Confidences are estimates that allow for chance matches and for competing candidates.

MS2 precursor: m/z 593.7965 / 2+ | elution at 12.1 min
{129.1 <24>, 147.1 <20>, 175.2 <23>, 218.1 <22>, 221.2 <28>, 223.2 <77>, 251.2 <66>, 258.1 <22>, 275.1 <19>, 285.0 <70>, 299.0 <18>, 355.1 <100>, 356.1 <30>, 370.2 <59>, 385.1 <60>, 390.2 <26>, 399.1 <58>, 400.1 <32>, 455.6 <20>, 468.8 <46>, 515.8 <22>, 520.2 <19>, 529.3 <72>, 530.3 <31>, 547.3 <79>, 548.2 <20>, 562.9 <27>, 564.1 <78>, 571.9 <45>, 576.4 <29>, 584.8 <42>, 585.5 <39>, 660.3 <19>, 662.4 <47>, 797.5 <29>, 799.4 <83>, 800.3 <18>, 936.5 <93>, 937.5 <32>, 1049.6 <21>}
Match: HLHHDAGIMR 0.99
Molecular formula: C50H79N19O13S; Monoisotopic mass: 1185.5825 Da; Error: -3.5 ppm; Intensity explained: 42%; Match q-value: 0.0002; Protein match: Golgin subfamily B member 1 (GOLGB1, Q14789); Protein's organism: Homo sapiens; Neutral mass: 1185.578 Da; Order not shown by the fragments: A6-M9
Ion assignments:
| m/z | ion |
|---|---|
| 936.5 | y8 |
| 799.4 | y7 |
| 547.3 | y5 |
| 223.2 | a2 |
| 251.2 | b2 |
| 370.2 | b3-H2O |
| 662.4 | y6 |
| 468.8 | y8²⁺ |
| 584.8 | p-H2O²⁺ |
| 937.5 | y8 13C |
| 175.2 | y1 |
| 1049.6 | y9 |
| 548.2 | y5 13C |
| 800.3 | y7 13C |

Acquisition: The sample is from Homo sapiens. Sample conditions: run type: fraction series; strain: HCCLM3; material: cultured cells; health: hepatocellular carcinoma; medium: DMEM with 10% fetal bovine serum; extract: whole-cell lysate tryptic peptides, high-pH reversed-phase fractionated; fraction: 3. Digestion of the proteins employed trypsin. Instrument: Q Exactive HF; fragmentation: HCD. Fragment tolerance: 0.5 m/z.